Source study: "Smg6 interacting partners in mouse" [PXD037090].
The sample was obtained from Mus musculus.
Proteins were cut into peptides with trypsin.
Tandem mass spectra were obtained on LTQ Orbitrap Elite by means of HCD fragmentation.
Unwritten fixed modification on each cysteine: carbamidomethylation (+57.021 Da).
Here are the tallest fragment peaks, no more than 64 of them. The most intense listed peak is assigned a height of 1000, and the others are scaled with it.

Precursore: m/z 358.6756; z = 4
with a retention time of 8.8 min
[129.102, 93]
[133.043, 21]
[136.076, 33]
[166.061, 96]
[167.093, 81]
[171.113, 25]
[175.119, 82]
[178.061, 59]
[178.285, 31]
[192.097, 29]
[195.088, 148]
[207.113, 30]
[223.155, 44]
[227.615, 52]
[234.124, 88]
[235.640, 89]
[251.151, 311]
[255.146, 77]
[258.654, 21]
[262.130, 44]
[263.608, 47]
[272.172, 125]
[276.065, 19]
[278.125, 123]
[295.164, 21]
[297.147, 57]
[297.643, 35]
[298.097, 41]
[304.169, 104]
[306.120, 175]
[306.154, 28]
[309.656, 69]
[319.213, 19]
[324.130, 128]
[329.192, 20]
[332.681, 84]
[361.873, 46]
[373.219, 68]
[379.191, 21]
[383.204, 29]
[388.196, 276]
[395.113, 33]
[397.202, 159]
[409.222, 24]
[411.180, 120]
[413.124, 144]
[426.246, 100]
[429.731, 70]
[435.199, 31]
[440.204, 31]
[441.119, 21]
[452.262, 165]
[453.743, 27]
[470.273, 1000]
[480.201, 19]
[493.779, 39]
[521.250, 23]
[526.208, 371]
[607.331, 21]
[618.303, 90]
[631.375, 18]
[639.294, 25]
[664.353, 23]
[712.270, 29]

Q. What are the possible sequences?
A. IHCDLEGHPTPR
Chance of being right: 0.99
Competing matches: nothing close

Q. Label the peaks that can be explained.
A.
| m/z | ion |
|---|---|
| 133.043 | Imm-C(cam) |
| 167.093 | int(GH-CO) |
| 175.119 | y1 |
| 195.088 | int(GH) |
| 223.155 | a2 |
| 235.640 | y4^2 |
| 251.151 | b2 |
| 255.146 | y2-NH3 |
| 263.608 | b4^2 |
| 272.172 | y2 |
| 276.065 | int(CD) |
| 295.164 | y5-H2O^2 |
| 298.097 | int(HC) |
| 304.169 | y5^2 |
| 306.120 | int(EGH-H2O) |
| 324.130 | int(EGH) |
| 332.681 | y6^2 |
| 373.219 | y3 |
| 388.196 | y7-H2O^2 |
| 397.202 | y7^2 |
| 411.180 | b3 |
| 413.124 | int(HCD) |
| 440.204 | y11^3 |
| 452.262 | y4-H2O |
| 453.743 | y8^2 |
| 470.273 | y4 |
| 526.208 | b4 |
| 607.331 | y5 |
| 639.294 | b5 |
| 664.353 | y6 |

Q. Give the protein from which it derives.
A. Transketolase-like protein 2 (Tktl2, Q9D4D4), residues 105 to 116.